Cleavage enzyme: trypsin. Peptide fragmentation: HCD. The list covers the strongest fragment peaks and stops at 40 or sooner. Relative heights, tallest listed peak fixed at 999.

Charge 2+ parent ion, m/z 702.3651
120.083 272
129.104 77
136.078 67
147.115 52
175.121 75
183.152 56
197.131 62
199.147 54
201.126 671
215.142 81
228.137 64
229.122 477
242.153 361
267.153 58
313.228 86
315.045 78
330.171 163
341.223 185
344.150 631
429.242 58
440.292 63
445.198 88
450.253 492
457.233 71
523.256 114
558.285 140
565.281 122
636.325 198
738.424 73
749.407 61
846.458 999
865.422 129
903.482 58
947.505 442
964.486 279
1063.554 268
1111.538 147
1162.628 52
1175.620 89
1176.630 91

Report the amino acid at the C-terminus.
Arginine, R.

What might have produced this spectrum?
DIDITPIAN(+0.98)AFGR
How sure: 0.99

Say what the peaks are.
120.083,F immonium
175.121,y1
197.131,internal IT-H2O
201.126,a2
215.142,internal IT
229.122,b2
330.171,internal DIT
344.150,b3
429.242,a4
450.253,y4
457.233,b4
558.285,b5
565.281,y5
636.325,y6
749.407,y7
846.458,y8
947.505,y9
1175.620,y11
1176.630,y11 M+1

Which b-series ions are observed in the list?
b2, b3, b4 and b5.

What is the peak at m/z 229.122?
The peak at m/z 229.122 comes from b2, that is, the first 2 residues (DI), charge 1+.